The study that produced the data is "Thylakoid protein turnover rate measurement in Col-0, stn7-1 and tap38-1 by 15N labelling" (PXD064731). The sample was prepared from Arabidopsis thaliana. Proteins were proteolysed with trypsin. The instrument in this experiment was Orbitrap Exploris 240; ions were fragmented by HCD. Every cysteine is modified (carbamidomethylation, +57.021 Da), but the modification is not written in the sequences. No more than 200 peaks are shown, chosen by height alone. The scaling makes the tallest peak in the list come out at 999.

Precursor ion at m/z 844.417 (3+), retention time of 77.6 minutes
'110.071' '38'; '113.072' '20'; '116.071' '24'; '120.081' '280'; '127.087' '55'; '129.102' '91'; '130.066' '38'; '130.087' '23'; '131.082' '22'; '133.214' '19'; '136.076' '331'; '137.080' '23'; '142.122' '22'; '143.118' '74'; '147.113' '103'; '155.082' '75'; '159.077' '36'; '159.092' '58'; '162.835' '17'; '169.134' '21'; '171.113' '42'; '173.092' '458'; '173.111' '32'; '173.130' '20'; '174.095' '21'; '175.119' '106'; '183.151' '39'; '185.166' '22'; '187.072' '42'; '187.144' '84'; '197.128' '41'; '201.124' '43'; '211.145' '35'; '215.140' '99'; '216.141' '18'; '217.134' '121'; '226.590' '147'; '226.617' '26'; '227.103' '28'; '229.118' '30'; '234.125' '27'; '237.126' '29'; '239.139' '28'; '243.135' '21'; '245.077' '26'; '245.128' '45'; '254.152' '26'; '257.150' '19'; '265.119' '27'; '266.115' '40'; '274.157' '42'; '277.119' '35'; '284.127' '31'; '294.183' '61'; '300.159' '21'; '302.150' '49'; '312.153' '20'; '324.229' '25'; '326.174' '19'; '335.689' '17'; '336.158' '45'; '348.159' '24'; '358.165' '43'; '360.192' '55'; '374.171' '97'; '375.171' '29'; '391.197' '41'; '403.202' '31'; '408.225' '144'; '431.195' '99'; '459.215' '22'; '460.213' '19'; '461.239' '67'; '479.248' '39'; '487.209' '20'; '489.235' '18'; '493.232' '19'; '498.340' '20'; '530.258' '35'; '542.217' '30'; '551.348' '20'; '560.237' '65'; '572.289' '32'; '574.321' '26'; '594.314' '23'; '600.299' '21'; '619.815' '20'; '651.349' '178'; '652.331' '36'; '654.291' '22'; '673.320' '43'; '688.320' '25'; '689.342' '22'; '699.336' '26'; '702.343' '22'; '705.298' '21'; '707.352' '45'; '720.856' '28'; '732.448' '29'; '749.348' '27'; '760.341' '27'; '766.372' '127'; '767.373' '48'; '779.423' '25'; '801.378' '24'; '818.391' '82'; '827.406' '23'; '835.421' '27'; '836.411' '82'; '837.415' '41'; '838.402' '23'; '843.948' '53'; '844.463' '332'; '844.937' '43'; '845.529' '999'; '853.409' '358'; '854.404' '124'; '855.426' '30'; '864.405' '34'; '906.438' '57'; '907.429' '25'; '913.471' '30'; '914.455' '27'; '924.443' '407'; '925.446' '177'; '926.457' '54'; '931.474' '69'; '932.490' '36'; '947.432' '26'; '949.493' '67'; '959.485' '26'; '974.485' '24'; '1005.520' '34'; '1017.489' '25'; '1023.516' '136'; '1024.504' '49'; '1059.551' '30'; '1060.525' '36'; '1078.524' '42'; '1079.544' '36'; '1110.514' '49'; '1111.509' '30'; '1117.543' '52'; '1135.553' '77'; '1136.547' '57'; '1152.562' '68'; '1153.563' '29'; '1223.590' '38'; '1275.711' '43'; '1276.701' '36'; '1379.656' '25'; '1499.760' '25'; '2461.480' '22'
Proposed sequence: LTYTLDEIEGPFEVASDGSVNFK (confidence 0.99)
PTMs: none | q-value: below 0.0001 | Protein match: Oxygen-evolving enhancer protein 1-1, chloroplastic (PSBO1, P23321) | Protein positions: 167-189 | Species: Arabidopsis thaliana
What each peak is:
  120.08 F immonium
  127.09 int GP-CO
  129.10 y1-H2O
  130.09 y1-NH3
  131.08 int AS-CO
  136.08 Y immonium
  137.08 Y immonium isotope
  143.12 int VA-CO
  147.11 y1
  155.08 int GP
  159.08 int AS
  171.11 int VA
  187.07 int EG
  187.14 a2
  197.13 b2-H2O
  201.12 int LD-CO
  215.14 b2
  216.14 b2 isotope
  217.13 int PF-CO
  229.12 int LD
  237.13 int TY-CO
  243.14 int EI
  245.08 int DE
  245.13 int PF
  254.15 y4 2+
  265.12 int TY
  266.12 int EGP-H2O
  277.12 int FE
  284.13 int EGP
  294.18 y2
  300.16 int IEG
  302.15 int GPF
  326.17 y6 2+
  358.17 int LDE
  360.19 b3-H2O
  374.17 int PFE
  375.17 int PFE isotope
  391.20 y3-NH3
  408.23 y3
  431.20 int EGPF
  461.24 b4-H2O
  479.25 b4
  493.23 int YTLD
  574.32 b5-H2O
  651.35 y6
  689.34 b6-H2O
  707.35 b6
  749.35 y7-NH3
  766.37 y7
  767.37 y7 isotope
  818.39 b7-H2O
  836.41 b7
  837.42 b7 isotope
  838.40 parent-H2O 3+
  853.41 y8
  906.44 y9-H2O
  907.43 y9-NH3
  924.44 y9
  925.45 y9 isotope
  926.46 y9 2nd isotope
  931.47 b8-H2O
  949.49 b8
  1005.52 y10-H2O
  1023.52 y10
  1060.53 b9-H2O
  1078.52 b9
  1117.54 b10-H2O
  1135.55 b10
  1136.55 b10 isotope
  1152.56 y11
  1153.56 y11 isotope
  1379.66 b12